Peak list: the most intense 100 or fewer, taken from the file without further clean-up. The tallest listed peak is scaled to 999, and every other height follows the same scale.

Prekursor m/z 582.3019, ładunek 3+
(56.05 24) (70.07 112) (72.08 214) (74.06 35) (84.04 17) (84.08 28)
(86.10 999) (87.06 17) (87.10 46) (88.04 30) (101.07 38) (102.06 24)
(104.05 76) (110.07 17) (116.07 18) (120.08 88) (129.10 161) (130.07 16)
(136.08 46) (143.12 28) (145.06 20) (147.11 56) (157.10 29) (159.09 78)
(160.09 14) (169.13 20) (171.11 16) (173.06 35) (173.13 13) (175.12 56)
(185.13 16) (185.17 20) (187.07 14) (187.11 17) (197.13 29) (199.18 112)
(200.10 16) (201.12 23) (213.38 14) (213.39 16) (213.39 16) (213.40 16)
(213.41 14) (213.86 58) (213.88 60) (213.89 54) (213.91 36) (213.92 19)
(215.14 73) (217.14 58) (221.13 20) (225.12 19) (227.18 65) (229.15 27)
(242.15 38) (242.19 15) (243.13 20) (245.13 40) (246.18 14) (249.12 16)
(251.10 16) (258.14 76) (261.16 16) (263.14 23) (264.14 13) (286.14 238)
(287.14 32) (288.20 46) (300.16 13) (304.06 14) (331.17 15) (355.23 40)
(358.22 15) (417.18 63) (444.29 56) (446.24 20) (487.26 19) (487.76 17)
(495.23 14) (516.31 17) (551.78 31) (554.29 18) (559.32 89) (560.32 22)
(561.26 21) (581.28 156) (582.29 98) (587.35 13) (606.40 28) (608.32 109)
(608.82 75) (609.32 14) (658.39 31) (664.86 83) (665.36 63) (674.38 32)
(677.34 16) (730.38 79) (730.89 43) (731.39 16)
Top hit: DGLMILEGLNKDEAAR, probability 0.99
PTMs: none | Molecular formula: C73H125N21O26S | Error: +0.8 ppm | Cleavages seen: 9 of 15 | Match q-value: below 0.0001 | Taxon: Cryptococcus neoformans | Order not shown by the fragments: D1-G2, G8-K11, E13-A15
Annotation: immonium E-H2O at 84.04; immonium K-NH3 at 84.08; immonium L/I at 86.10; immonium N at 87.06; immonium L/I M+1 at 87.10; a_1 at 88.04; immonium E at 102.06; immonium M at 104.05; int GL-CO at 143.12; a_2 at 145.06; int GL at 171.11; b_2 at 173.06; y_1 at 175.12; int EG at 187.07; int IL-CO at 199.18; int LE-CO at 215.14; int LM-CO at 217.14; int LE-H2O at 225.12; int IL at 227.18; int LE at 243.13; int LM at 245.13; a_3 at 258.14; b_3 at 286.14; b_3 M+1 at 287.14; int LEG at 300.16; int LMI at 358.22; b_4 at 417.18; y_4 at 446.24; y_9²⁺ at 487.26; y_9²⁺ M+1 at 487.76; y_10²⁺ at 551.78; y_5 at 561.26; y_11²⁺ at 608.32; y_11²⁺ M+1 at 608.82; y_11²⁺ M+2 at 609.32; y_12²⁺ at 664.86; y_12²⁺ M+1 at 665.36; y_13²⁺ at 730.38; y_13²⁺ M+1 at 730.89; y_13²⁺ M+2 at 731.39

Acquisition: Origin (species): Cryptococcus neoformans VNI. Peptides were produced with trypsin as the protease. Acquisition was done on Q Exactive HF.